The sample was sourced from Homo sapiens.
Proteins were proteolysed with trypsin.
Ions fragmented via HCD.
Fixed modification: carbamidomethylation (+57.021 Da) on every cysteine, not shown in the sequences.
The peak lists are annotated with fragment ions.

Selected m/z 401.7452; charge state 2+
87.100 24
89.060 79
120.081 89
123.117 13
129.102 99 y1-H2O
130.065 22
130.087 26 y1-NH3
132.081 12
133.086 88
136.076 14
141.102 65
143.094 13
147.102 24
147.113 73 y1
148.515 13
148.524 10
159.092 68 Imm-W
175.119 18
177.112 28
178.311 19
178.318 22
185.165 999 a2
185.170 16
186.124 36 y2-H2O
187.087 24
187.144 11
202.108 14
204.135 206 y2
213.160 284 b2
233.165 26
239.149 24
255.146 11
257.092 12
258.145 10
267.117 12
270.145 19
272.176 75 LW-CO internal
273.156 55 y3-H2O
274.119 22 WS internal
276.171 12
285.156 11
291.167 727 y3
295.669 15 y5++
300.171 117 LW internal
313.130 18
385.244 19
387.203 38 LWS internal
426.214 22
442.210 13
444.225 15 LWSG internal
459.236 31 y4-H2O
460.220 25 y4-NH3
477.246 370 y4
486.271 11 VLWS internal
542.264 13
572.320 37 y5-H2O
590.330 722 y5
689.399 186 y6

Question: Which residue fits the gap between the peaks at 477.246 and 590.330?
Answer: Here the gap is 113.084, a match for leucine or isoleucine (L/I) with its residue mass of 113.084.

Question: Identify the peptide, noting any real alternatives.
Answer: LVLWSGK
How sure: 0.99

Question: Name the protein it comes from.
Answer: Agrin (AGRN, O00468), residues 1928 to 1934.

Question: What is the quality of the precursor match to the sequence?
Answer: Computed m/z 401.7447, giving +1.2 ppm error.

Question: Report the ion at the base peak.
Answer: The peak at m/z 185.165 comes from a2, that is, the first 2 residues (LV), charge 1+, minus CO.